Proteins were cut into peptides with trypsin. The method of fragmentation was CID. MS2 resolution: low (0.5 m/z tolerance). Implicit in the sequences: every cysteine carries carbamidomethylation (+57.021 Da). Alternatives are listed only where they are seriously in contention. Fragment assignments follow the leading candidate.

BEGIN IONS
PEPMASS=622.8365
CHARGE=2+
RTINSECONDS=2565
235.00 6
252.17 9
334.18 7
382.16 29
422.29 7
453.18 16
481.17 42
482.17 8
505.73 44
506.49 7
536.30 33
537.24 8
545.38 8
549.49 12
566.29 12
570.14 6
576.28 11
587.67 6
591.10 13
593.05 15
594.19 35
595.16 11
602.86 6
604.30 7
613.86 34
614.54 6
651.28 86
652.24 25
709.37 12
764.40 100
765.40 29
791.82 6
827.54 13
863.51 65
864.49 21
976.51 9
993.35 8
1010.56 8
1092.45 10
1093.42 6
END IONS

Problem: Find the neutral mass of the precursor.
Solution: Applying (m/z − 1.00728) × 2 yields 1243.658 Da.

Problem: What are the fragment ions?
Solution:
252.17	y(2)+ +VK(+6)
422.29	y(4)+ +GI
536.30	y(5)+ +N
651.28	y(6)+ +D
764.40	y(7)+ +I
863.51	y(8)+ +V
1010.56	y(9)+ +M(ox)
505.73	y(9)++
549.49	y(10)++ +S
235.00	b(2)+ +FS
382.16	b(3)+ +M(ox)
481.17	b(4)+ +V
594.19	b(5)+ +I
709.37	b(6)+ +D
993.35	b(9)+ +NGI
1092.45	b(10)+ +V
576.28	b(5)-H2O+
453.18	a(4)+
566.29	a(5)+
613.86	precursor-H2O++
482.17	b(4)+ 13C
537.24	y(5)+ 13C
595.16	b(5)+ 13C
652.24	y(6)+ 13C
765.40	y(7)+ 13C
864.49	y(8)+ 13C
1093.42	b(10)+ 13C

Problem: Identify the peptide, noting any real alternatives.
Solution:
#1 FSM(ox)VIDNGIVK(+6), 99%

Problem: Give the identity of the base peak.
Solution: The ion y(7)+ accounts for m/z 764.40: the last 7 residues (IDNGIVK), charge 1+.

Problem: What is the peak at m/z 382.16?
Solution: That's b(3)+ at m/z 382.16, in other words the first 3 residues (FSM), charge 1+.